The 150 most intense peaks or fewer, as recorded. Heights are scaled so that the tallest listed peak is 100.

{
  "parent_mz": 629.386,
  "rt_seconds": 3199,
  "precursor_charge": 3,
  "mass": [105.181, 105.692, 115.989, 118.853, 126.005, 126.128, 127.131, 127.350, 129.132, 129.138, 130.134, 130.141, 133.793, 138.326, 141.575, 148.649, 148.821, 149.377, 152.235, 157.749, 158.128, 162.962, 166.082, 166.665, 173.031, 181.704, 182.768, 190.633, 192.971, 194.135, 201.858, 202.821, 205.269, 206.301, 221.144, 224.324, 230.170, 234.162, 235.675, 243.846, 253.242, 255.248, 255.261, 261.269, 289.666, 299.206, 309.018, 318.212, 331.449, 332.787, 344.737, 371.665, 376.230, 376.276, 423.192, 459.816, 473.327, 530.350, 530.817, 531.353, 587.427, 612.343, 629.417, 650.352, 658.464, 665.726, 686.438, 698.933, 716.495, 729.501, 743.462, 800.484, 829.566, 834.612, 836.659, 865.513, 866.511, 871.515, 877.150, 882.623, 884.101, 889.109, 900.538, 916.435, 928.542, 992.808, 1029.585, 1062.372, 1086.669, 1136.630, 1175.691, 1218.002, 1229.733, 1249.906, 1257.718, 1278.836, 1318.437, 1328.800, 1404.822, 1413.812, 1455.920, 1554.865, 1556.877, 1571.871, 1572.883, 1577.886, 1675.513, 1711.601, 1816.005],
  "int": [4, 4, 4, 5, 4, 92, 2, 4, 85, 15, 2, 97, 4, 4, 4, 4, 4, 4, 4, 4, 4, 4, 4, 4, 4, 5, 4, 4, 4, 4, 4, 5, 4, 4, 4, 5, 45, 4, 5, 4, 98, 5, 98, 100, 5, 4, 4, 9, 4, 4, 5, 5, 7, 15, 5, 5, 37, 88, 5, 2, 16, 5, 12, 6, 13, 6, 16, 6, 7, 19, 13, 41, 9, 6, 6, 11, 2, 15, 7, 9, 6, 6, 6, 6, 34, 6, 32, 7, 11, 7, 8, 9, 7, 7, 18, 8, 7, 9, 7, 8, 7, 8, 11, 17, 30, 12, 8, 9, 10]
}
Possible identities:
1. [+229.1629]-K[+229.1629]AAQTGAGGGVGPK[+229.1629] (0.99)
PTMs: a TMT 6/10/11-plex tag on the N-terminus, a TMT 6/10/11-plex tag on K1 and a TMT 6/10/11-plex tag on K14
Molecular formula: C74[13C]12H147N20[15N]3O23
Monoisotopic mass: 1885.1354 Da
Backbone bonds with an ion: 13 of 13
From protein: Trichohyalin-plectin-homology domain-containing protein (MGAL_10B032297, A0A8B6CA14)
Residues: 489-502
Annotated peaks: reporter = 126.128, reporter = 127.131, reporter = 129.132, reporter = 129.138, reporter = 130.134, reporter = 130.141, cleaved tag = 230.170, y1 = 376.276, y2 = 473.327, y3 = 530.350, y3 isotope = 531.353, b1 = 587.427, b2 = 658.464, y5 = 686.438, b3 = 729.501, y6 = 743.462, y7 = 800.484, y8 = 871.515, y9 = 928.542, y10 = 1029.585, b7 = 1086.669, a10 = 1229.733, b10 = 1257.718, b12 = 1413.812

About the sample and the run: Sample from Mytilus galloprovincialis. Sample conditions: run type: fraction series; material: gills; mixed conditions: control, solvent control (acetone) and TDCPP 10 µg/L at 7 and 28 days; extract: high pH reversed-phase peptide fraction; fraction: fraction 7. Peptides were generated by digestion with trypsin. The measurements were made on LTQ Orbitrap Elite.